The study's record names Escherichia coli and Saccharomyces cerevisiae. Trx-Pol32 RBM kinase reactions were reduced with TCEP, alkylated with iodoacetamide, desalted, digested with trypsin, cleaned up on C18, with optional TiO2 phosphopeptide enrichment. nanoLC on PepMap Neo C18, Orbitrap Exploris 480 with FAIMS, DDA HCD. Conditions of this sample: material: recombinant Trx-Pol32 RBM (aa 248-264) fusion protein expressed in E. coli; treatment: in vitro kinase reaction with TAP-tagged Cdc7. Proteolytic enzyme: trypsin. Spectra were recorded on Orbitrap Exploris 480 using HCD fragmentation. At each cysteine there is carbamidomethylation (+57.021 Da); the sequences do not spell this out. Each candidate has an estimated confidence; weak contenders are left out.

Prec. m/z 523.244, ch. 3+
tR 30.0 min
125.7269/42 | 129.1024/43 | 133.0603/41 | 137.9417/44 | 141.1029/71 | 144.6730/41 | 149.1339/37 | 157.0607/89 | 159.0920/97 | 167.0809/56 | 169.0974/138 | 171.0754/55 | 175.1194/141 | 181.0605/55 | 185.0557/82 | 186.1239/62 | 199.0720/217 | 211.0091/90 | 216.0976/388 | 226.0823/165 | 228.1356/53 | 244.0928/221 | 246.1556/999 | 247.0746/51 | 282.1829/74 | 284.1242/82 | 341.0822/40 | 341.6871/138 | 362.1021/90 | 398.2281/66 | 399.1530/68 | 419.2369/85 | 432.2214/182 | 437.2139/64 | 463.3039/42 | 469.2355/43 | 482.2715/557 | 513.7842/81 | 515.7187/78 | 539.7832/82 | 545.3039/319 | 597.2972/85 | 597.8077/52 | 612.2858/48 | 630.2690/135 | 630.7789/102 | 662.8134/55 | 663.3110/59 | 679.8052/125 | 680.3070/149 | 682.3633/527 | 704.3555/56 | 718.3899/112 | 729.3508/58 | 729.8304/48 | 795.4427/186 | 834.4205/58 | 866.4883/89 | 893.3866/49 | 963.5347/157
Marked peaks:
m/z 175.1194: y1
m/z 246.1556: y2
m/z 432.2214: y4
m/z 545.3039: y5
m/z 682.3633: y6
m/z 341.6871: y6^2+
m/z 795.4427: y7
m/z 398.2281: y7^2+
m/z 866.4883: y8
m/z 963.5347: y9
m/z 482.2715: y9^2+
m/z 539.7832: y10^2+
m/z 597.2972: y11^2+
m/z 662.8134: y12^2+
m/z 244.0928: b2
m/z 226.0823: b2-H2O
m/z 216.0976: a2
m/z 141.1029: internal PA-CO
m/z 169.0974: internal PA
m/z 247.0746: internal MD
m/z 282.1829: internal PAL
m/z 284.1242: internal DPA
m/z 362.1021: internal MDD
m/z 399.1530: internal DDPA
m/z 419.2369: internal PALH
m/z 437.2139: internal HIAD
m/z 663.3110: y12^2+ isotope
Proposed sequence: NEMDDPALHIADAR
Match probability: 99%
Share of listed intensity explained: 68%; Cleavages seen: 11 of 13; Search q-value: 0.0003; Source protein: Fe(2+) transporter FeoB (feoB, Q8XED4); Protein's organism: Escherichia coli